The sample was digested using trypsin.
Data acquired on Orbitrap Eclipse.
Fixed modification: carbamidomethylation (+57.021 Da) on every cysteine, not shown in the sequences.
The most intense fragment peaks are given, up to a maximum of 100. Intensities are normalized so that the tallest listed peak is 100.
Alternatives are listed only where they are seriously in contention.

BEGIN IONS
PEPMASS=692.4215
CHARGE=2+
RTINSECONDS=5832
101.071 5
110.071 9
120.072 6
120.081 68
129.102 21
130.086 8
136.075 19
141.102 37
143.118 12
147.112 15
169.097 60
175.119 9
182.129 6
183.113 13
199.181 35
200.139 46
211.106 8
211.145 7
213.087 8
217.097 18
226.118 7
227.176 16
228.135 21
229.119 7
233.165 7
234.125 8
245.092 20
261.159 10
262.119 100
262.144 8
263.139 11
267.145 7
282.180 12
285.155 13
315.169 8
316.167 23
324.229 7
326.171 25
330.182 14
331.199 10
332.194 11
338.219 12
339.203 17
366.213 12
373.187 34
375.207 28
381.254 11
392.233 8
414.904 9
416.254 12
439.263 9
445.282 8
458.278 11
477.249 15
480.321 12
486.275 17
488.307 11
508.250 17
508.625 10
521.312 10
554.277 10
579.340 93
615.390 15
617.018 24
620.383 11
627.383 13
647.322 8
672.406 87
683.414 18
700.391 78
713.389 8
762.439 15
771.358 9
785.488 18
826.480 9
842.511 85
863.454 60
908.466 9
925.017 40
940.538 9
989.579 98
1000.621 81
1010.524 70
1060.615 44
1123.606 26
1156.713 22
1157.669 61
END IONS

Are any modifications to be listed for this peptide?
The answer is no.

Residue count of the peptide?
A total of 14 residues.

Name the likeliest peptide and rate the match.
ILPAFGIGGILNAK (confident)

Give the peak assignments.
147.11 y1; 332.19 y3; 445.28 y4; 672.41 y7; 785.49 y8; 842.51 y9; 989.58 y10; 1060.62 y11; 1157.67 y12; 579.34 y12^2; 227.18 b2; 324.23 b3; 826.48 b9; 129.10 y1-H2O; 130.09 y1-NH3; 200.14 y2-H2O; 315.17 y3-NH3; 199.18 a2; 683.41 prec-H2O^2; 228.14 int(GIG); 282.18 int(LPA); 285.16 int(GIGG); 316.17 int(PAF); 373.19 int(PAFG); 486.28 int(PAFGI); 120.08 F immonium
Further peaks fit a co-eluting peptide: FNIFYPDLIDK (2+, m/z 692.86): 262.12 b2; 488.31 y4; 700.39 y6; 863.45 y7; 1010.52 y8; 1123.61 y9